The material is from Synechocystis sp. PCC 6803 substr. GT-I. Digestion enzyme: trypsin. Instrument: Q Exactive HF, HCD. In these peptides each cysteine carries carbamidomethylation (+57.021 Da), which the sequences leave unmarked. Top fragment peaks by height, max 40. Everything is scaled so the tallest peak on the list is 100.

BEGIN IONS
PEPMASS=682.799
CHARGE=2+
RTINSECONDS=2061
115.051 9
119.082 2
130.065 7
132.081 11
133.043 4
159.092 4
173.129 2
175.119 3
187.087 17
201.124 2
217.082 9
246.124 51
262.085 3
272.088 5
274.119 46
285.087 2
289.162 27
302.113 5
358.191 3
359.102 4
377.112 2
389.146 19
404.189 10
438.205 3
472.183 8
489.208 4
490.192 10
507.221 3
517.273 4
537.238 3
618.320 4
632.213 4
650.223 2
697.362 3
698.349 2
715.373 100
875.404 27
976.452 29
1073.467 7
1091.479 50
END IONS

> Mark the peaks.
y1 +R 175.12
y3 +GG 289.16
y4 +D 404.19
y5 +I 517.27
y6 +T 618.32
y7 +P 715.37
y7^2+ 358.19
y8 +C 875.40
y8^2+ 438.21
y9 +T 976.45
y10 +D 1091.48
b2 +SW 274.12
b3 +D 389.15
b4 +T 490.19
b5 +C 650.22
y7-H2O 697.36
y7-NH3 698.35
y10-H2O 1073.47
y10-H2O^2+ 537.24
b4-H2O 472.18
b5-H2O 632.21
a2 246.12
internal GG 115.05
internal DT 217.08
internal TC 262.09
internal WD 302.11
internal DTC-H2O 359.10
internal DTC 377.11
imm C(cam) 133.04
imm W 159.09

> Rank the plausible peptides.
SWDTCPTIDGGR
Assignment confidence: 0.99

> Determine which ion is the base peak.
The peak at m/z 715.373 belongs to y7, i.e. the last 7 residues (PTIDGGR), charge 1+.

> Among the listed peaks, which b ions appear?
b2, b3, b4 and b5.

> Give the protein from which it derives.
Carboxysome assembly protein CcmM (ccmM, P72758), residues 510 to 521.

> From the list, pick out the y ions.
y1, y3, y4, y5, y6, y7, y8, y9 and y10.